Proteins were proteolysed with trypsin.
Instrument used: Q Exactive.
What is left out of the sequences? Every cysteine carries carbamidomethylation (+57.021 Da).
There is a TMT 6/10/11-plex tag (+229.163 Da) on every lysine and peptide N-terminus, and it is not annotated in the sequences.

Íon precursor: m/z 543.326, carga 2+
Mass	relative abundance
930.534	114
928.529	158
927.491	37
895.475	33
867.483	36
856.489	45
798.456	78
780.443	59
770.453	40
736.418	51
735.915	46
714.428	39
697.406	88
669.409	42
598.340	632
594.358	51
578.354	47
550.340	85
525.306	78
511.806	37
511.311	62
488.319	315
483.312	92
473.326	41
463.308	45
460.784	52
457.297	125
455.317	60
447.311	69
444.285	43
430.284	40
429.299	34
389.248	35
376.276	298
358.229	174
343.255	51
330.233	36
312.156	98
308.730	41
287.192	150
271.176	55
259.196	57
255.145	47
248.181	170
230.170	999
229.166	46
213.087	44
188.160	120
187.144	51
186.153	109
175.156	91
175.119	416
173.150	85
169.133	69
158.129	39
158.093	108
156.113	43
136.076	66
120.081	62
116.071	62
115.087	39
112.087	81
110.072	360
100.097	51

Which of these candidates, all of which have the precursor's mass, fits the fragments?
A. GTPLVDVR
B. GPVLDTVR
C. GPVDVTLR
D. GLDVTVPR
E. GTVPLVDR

Option C: GPVDVTLR. The number of matched b and y ions is 2 for A, 3 for B, 8 for C, 2 for D and 2 for E.

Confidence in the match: confident
Peak labels:
- y1, 175.119
- y3, 389.248
- y4, 488.319
- b1, 287.192
- b3, 483.312
- b4, 598.340
- b5, 697.406
- b6, 798.456
- y1-NH3, 158.093
- y2-NH3, 271.176
- b6-H2O, 780.443
- a1, 259.196
- a3, 455.317
- a5, 669.409
- internal PVD, 312.156
- immonium R-NH3, 112.087
- whole tag, 230.170